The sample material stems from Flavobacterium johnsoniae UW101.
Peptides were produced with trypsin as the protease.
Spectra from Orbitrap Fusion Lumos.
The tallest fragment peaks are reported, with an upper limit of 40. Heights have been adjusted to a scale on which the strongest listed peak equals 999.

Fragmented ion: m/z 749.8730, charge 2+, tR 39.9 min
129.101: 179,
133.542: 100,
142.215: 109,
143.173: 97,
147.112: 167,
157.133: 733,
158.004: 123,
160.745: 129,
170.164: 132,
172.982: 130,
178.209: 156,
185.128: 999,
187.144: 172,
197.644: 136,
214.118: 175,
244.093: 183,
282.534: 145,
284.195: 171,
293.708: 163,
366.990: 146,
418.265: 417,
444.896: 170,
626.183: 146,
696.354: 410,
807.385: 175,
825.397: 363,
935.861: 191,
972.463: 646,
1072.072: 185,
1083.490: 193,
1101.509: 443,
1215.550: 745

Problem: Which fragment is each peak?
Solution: 129.101 [y1-18]; 147.112 [y1]; 157.133 [a2]; 185.128 [b2]; 214.118 [internal VN]; 244.093 [internal NE]; 284.195 [b3]; 418.265 [y4]; 696.354 [y6]; 807.385 [y7-18]; 825.397 [y7]; 972.463 [y8]; 1083.490 [y9-18]; 1101.509 [y9]; 1215.550 [y10]

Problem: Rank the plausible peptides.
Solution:
1) ALVNEFEYDGTIK - very strong

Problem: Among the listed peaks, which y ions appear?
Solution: y1, y4, y6, y7, y8, y9 and y10.

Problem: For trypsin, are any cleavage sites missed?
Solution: No missed cleavages.